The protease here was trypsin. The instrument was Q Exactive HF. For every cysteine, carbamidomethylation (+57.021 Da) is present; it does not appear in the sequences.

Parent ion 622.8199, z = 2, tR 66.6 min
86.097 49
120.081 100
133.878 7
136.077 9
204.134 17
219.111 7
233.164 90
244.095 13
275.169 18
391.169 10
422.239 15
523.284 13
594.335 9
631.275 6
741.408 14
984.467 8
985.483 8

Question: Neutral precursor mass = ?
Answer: 1243.625 Da. Working: subtract the proton mass 1.00728 from the m/z, then multiply by 2.

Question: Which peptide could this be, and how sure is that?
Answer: FIDQFATFAGK (99%)

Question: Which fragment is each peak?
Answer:
mz,ion
86.097,imm L/I
120.081,imm F
204.134,y2
219.111,int. FA
233.164,a2
275.169,y3
422.239,y4
523.284,y5
594.335,y6
984.467,y9

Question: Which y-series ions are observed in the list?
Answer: y2, y3, y4, y5, y6 and y9.